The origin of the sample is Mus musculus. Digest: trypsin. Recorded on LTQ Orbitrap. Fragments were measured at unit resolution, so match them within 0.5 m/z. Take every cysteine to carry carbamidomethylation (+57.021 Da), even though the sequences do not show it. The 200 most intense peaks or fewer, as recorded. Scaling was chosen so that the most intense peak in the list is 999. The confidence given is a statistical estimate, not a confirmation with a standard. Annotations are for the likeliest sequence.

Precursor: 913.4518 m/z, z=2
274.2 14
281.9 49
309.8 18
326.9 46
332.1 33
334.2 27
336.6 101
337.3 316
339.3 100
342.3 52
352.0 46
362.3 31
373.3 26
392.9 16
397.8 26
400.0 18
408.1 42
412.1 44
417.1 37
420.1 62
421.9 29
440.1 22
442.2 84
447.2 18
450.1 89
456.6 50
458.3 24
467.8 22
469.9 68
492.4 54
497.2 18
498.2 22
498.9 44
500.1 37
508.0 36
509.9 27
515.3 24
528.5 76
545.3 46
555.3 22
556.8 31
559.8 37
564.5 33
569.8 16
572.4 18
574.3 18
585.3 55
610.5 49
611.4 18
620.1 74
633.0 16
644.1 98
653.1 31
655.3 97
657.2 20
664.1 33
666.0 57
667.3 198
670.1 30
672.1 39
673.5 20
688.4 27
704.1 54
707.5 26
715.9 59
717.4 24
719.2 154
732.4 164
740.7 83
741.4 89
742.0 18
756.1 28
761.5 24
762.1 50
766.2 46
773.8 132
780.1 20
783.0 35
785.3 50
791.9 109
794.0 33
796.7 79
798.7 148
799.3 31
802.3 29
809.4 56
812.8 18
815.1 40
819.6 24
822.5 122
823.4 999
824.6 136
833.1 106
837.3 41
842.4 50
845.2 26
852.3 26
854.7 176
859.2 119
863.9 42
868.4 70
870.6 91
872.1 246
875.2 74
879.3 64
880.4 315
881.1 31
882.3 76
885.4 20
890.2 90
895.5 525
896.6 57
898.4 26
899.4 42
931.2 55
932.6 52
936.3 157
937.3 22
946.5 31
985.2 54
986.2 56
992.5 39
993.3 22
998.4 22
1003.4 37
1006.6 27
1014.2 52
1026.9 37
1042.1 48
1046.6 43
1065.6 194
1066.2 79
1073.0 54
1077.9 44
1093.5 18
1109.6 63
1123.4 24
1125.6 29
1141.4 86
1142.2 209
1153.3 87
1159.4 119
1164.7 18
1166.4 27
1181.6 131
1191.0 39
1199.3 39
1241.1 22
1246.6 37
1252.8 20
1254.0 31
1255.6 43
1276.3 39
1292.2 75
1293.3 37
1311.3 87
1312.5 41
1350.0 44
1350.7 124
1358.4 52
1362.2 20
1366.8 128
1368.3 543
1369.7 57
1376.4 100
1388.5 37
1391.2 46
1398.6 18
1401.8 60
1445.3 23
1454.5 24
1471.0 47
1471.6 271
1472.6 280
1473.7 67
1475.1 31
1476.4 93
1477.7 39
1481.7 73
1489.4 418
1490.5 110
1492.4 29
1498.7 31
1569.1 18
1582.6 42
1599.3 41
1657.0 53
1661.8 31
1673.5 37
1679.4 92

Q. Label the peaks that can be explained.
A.
- y_3 +PSK(+6), 337.3
- y_4 +I, 450.1
- y_6 +GC, 667.3
- y_7 +V, 766.2
- y_8 +N, 880.4
- y_10 +CL, 1153.3
- y_12 +GT, 1311.3
- y_13 +G, 1368.3
- y_14 +L, 1481.7
- y_14++, 741.4
- y_15 +T, 1582.6
- y_15++, 791.9
- b_8, 833.1
- b_9 +L, 946.5
- b_11 +NV, 1159.4
- b_13 +GC, 1376.4
- b_14 +I, 1489.4
- y_14-H2O++, 732.4
- b_4-H2O, 440.1
- b_5-NH3, 498.2
- b_7-H2O, 655.3
- b_11-H2O, 1141.4
- b_14-H2O, 1471.6
- b_14-NH3, 1472.6
- y_12 M+1, 1312.5
- b_14-NH3 M+1, 1473.7
- b_14 M+1, 1490.5

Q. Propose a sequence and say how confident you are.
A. NETLGGTCLNVGCIPSK(+6) (secure, 99%)

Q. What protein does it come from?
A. Dihydrolipoyl dehydrogenase, mitochondrial (Dld, O08749), residues 73 to 89.

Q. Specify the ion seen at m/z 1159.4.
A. m/z 1159.4, ion b_11, the first 11 residues (NETLGGTCLNV), charge 1+.

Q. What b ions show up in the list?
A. b8, b9, b11, b13 and b14.